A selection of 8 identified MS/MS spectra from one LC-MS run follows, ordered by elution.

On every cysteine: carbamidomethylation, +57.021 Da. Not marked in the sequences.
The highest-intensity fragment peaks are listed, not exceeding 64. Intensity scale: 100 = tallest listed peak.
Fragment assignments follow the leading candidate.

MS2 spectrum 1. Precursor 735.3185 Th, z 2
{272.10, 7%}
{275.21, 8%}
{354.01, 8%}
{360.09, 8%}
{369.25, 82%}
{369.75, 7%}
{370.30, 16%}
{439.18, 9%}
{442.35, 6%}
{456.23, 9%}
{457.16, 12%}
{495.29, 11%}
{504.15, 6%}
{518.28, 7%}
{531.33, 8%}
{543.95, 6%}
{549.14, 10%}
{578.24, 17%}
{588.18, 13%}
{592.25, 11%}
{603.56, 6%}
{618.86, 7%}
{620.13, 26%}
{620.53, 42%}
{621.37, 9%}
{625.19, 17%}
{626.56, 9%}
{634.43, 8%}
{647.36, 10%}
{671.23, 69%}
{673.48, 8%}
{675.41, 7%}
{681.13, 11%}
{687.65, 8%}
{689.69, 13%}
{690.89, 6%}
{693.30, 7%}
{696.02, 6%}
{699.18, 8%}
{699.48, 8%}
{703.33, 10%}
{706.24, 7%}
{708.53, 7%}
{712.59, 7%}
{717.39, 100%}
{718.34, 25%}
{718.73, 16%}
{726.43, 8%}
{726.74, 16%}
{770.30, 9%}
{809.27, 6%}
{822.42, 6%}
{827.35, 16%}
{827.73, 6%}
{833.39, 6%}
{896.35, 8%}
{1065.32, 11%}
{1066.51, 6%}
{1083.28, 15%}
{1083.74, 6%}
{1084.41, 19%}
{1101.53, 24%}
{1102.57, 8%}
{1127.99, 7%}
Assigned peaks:
mz,ion
272.10,y2
369.25,y3
439.18,b8-H2O
457.16,b8
625.19,b10-H2O
626.56,y6
726.43,p-H2O 2+
770.30,y8
809.27,y9-H2O
827.35,y9
1083.28,b16-H2O
1101.53,b16
1102.57,b16 isotope
Call: GGGGGGGGGEGSGEGAPPR (0.90)
Theoretical neutral mass: 1468.6291 Da
Explained intensity: 25%
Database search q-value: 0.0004
Protein: WW domain-containing protein (AB1Y20_008113, A0AB34IVN4)
Position in protein: 771-789
Precursor neutral mass: 1468.622 Da

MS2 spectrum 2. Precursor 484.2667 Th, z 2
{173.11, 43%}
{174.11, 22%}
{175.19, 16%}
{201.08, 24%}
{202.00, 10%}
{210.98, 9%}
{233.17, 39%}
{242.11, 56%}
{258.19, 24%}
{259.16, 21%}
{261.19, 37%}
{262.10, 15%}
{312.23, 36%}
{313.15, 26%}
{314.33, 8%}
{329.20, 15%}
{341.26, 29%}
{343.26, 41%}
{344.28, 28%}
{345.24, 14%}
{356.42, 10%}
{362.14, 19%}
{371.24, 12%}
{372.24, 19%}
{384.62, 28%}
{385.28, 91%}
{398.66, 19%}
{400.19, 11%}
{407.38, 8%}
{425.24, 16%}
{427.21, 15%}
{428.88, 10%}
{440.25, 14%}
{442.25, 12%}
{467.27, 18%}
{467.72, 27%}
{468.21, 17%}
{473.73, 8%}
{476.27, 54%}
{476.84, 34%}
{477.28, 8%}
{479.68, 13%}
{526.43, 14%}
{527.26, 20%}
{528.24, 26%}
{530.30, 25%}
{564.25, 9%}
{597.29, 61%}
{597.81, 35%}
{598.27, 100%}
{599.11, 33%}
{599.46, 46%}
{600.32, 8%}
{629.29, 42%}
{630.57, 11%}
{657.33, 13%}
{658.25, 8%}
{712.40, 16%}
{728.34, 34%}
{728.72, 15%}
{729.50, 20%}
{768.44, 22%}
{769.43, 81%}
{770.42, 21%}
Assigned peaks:
mz,ion
173.11,a2
201.08,b2
258.19,b3
312.23,y2
371.24,b4
427.21,y3
442.25,b5
526.43,y4
597.29,y5
Call: SIGIAVDHR (0.90)
Theoretical neutral mass: 966.5247 Da
Explained intensity: 15%
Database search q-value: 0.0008
Protein: 60S ribosomal protein L13 (AB1Y20_017154, A0AB34IBJ8)
Position in protein: 93-101
Precursor neutral mass: 966.519 Da

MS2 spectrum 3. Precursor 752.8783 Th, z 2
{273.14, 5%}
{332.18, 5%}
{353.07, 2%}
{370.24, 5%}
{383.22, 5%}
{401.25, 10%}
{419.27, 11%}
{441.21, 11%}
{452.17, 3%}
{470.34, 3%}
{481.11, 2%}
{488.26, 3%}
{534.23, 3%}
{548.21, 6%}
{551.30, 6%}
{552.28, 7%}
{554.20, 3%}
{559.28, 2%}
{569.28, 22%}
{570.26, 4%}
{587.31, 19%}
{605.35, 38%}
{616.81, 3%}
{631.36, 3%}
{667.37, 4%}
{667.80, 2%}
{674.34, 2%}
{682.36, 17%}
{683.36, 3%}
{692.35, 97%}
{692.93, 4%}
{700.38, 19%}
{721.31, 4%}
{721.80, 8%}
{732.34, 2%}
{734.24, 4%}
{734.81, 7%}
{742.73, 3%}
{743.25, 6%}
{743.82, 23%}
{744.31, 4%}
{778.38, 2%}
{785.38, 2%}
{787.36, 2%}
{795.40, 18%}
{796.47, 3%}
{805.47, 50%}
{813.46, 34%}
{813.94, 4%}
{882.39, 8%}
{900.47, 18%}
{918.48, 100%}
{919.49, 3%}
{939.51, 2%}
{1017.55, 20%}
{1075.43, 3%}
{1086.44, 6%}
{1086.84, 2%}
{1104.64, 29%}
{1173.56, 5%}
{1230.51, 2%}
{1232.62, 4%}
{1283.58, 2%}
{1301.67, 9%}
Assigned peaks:
mz,ion
273.14,b4
332.18,y4
383.22,b5-H2O
401.25,b5
419.27,y5
470.34,b6-H2O
488.26,b6
548.21,y6
559.28,a7
569.28,b7-H2O
587.31,b7
605.35,y7
616.81,y13 2+
674.34,y8-H2O
682.36,b8-H2O
692.35,y8
700.38,b8
743.82,p-H2O 2+
787.36,y9-H2O
795.40,b9-H2O
805.47,y9
813.46,b9
882.39,b10-H2O
900.47,b10
918.48,y10
919.49,y10 isotope
939.51,b11-H2O
1017.55,y11
1104.64,y12
1173.56,b13
1230.51,b14
1232.62,y13
1283.58,b15-H2O
1301.67,b15
Call: SGGAQSVLISGESGAGK (0.99)
Theoretical neutral mass: 1503.7529 Da
Explained intensity: 83%
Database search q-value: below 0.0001
Protein: Uncharacterized protein (AB1Y20_023197, A0AB34JER7)
Position in protein: 151-167
Precursor neutral mass: 1503.742 Da

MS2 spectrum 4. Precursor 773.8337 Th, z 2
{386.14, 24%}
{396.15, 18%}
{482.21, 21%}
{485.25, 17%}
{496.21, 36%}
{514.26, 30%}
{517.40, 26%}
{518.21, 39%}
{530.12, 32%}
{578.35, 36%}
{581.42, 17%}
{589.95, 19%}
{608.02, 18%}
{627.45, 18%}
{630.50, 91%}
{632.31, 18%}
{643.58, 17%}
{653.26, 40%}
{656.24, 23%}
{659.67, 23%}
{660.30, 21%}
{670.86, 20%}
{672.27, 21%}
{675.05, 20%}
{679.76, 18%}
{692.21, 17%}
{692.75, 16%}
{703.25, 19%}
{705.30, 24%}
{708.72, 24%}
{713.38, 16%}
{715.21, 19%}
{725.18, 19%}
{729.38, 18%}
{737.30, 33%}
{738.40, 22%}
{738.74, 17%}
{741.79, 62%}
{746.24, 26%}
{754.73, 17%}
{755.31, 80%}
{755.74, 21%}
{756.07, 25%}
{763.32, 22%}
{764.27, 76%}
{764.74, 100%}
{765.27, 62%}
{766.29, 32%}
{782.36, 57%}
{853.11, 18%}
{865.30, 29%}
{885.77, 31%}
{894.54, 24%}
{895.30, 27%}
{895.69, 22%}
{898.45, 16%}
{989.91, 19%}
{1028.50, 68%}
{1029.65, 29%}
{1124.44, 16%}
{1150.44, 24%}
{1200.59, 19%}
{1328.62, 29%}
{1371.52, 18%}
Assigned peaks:
mz,ion
653.26,y5
764.74,p-H2O 2+
782.36,y6
895.30,y7
1328.62,y10
Call: AM(ox)CCLIENYQTK (0.90)
Theoretical neutral mass: 1545.6626 Da
Explained intensity: 13%
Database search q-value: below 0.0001
Protein: serine--tRNA ligase (AB1Y20_003717, A0AB34J7L4)
Position in protein: 401-412
Precursor neutral mass: 1545.653 Da

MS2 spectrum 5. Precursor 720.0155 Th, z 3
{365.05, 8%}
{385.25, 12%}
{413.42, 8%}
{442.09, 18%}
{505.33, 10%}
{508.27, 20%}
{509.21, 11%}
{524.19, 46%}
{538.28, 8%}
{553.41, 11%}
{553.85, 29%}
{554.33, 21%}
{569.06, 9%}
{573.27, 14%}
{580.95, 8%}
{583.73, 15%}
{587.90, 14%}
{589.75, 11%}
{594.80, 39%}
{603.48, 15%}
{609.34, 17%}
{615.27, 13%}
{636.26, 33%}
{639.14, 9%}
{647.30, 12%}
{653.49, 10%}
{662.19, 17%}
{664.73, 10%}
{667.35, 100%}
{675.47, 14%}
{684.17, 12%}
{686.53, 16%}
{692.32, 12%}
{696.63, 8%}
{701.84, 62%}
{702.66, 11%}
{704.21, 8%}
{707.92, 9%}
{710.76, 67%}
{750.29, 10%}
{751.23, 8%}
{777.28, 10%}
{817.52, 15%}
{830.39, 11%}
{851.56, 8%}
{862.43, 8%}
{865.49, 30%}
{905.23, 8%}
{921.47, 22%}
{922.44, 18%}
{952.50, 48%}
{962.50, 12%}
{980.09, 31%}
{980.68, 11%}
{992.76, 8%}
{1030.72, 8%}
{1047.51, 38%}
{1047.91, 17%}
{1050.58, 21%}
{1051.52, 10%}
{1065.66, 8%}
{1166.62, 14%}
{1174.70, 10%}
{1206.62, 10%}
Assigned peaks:
mz,ion
508.27,y4
538.28,b10-H2O 2+
594.80,b11-H2O 2+
636.26,y6
647.30,b12 2+
865.49,y8
952.50,y9
1065.66,y10
1166.62,y11
1206.62,b11
Call: LIHDENGNVTISNDGATLM(ox)K (0.90)
Theoretical neutral mass: 2157.0372 Da
Explained intensity: 19%
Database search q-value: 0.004
Protein: T-complex protein 1 subunit eta (AB1Y20_012104, A0AB34IPZ6)
Position in protein: 54-73
Precursor neutral mass: 2157.025 Da

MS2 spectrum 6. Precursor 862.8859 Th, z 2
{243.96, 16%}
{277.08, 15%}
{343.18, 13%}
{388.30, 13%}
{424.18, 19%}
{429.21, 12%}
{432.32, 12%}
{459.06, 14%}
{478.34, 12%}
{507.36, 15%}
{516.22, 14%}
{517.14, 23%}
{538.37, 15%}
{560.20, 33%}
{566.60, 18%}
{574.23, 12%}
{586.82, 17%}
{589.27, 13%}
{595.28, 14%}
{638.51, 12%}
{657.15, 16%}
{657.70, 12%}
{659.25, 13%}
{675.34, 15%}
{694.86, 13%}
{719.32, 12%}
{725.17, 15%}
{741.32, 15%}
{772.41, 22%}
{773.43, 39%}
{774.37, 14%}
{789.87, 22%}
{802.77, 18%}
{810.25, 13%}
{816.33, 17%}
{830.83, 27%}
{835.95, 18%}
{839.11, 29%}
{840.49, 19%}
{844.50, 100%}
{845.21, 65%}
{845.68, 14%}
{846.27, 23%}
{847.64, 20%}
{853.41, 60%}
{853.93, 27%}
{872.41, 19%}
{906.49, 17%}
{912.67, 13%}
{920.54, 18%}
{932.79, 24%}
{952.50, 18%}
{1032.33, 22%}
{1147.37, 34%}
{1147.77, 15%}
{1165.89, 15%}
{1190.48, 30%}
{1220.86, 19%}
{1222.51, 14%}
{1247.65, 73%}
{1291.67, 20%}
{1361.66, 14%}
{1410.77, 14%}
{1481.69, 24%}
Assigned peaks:
mz,ion
243.96,y2
343.18,y3
478.34,b5
517.14,b6-H2O
560.20,y5
574.23,b7-H2O
659.25,y6
675.34,b8-H2O
773.43,y7
774.37,y7 isotope
853.41,b9
853.93,p-H2O 2+
872.41,y8
952.50,b10
1032.33,y9
1147.37,b12-H2O
1190.48,y11
1222.51,b13
1247.65,y12
1410.77,y13
1481.69,b15
Call: EGAGYGGTCVNVGCVPK (0.99)
Theoretical neutral mass: 1723.7658 Da
Explained intensity: 38%
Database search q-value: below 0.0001
Protein: Glutathione reductase (AB1Y20_003458, A0AB34JD24)
Position in protein: 75-91
Precursor neutral mass: 1723.757 Da

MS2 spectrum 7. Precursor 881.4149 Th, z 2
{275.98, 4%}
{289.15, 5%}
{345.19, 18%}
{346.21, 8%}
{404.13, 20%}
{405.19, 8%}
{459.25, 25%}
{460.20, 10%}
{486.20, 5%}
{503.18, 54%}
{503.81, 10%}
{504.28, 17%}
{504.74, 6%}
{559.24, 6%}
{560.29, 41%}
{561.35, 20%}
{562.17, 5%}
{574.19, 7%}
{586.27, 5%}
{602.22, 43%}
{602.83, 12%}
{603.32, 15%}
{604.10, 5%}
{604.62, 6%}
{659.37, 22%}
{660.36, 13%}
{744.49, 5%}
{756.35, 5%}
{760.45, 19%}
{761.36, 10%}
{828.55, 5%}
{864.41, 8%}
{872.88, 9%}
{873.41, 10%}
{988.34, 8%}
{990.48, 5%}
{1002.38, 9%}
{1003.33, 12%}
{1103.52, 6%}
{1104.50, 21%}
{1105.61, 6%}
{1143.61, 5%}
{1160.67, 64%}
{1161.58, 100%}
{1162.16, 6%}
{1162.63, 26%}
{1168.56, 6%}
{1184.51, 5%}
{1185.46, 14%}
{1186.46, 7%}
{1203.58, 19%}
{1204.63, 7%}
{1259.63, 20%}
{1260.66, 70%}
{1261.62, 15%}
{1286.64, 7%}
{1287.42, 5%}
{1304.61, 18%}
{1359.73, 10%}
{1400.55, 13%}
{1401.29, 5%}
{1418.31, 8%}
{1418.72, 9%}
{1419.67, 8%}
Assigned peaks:
mz,ion
275.98,b2
345.19,y3
404.13,b3
459.25,y4
460.20,y4 isotope
486.20,b4-NH3
503.18,b4
560.29,y5
561.35,y5 isotope
574.19,a5
602.22,b5
659.37,y6 or b6
756.35,b7-H2O
760.45,y7
761.36,y7 isotope
873.41,y8
1002.38,b9
1143.61,y11-NH3
1160.67,y11
1184.51,b11-H2O
1185.46,b11-NH3
1186.46,b11-NH3 isotope
1259.63,y12
1286.64,b12-NH3
1400.55,b13-NH3
Call: DCQVVGDDLTVTNPTK (0.99)
Theoretical neutral mass: 1760.8251 Da
Explained intensity: 47%
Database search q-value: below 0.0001
Protein: phosphopyruvate hydratase (AB1Y20_018070, A0AB34JN10)
Position in protein: 389-404
Precursor neutral mass: 1760.815 Da

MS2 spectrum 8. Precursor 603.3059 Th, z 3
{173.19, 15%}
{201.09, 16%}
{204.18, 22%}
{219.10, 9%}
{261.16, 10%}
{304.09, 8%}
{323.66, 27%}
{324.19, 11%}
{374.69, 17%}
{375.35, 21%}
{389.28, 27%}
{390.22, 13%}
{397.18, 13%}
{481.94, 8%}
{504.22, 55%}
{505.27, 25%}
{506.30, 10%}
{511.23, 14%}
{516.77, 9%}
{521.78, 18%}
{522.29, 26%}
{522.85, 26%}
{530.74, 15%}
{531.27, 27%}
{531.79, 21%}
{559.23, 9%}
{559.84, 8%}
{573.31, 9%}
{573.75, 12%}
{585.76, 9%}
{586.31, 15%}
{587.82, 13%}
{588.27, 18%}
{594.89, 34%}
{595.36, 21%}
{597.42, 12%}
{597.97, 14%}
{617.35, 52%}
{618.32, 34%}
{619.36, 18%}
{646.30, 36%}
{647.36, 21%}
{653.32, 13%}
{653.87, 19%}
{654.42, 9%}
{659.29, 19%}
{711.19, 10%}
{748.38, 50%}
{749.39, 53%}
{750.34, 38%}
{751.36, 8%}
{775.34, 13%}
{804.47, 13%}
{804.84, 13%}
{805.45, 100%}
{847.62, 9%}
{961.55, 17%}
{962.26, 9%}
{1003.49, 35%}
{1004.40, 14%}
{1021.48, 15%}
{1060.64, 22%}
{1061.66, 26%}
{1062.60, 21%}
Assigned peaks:
mz,ion
173.19,a2
201.09,b2
204.18,y2
261.16,y3
374.69,y8 2+
389.28,y5
504.22,y6
505.27,y6 isotope
521.78,b10-H2O 2+
597.42,p-H2O 3+
617.35,y7
653.87,y13 2+
748.38,y8
804.47,y16 2+
961.55,b9
1060.64,b10
Call: SITISKDDTVMLDGAGGK (0.99)
Theoretical neutral mass: 1806.9033 Da
Explained intensity: 29%
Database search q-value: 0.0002
Protein: Uncharacterized protein (AB1Y20_020733, A0AB34JW33)
Position in protein: 344-361
Precursor neutral mass: 1806.896 Da

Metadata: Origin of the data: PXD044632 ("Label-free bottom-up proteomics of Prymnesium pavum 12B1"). Source species: Prymnesium parvum. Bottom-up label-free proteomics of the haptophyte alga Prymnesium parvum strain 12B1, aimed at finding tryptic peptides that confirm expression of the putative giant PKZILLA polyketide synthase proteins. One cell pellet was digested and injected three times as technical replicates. enzyme=trypsin. Fragmentation by CID; spectra measured on Orbitrap Fusion. MS2 resolution: low (0.5 m/z tolerance).